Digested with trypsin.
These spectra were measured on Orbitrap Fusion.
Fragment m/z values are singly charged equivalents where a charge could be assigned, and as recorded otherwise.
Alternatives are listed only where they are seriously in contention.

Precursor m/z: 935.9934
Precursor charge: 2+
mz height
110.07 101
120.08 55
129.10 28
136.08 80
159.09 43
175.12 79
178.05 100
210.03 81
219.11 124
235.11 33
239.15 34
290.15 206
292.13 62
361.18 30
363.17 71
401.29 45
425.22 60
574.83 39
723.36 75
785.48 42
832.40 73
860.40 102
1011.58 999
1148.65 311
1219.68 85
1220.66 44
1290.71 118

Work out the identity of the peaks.
175.12: y1; 401.29: y3; 785.48: y7; 1011.58: y9; 1148.65: y10; 574.83: y10(2+); 1219.68: y11; 1290.71: y12; 219.11: b2; 290.15: b3; 723.36: b7; 860.40: b8; 292.13: int(YQ); 363.17: int(AYQ); 110.07: H immonium; 120.08: F immonium; 136.08: Y immonium

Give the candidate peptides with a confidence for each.
- FAAYQAAHPELAAELLR, 99%

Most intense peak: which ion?
That's y9 at m/z 1011.58, in other words the last 9 residues (PELAAELLR), charge 1+.

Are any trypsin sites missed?
No missed sites.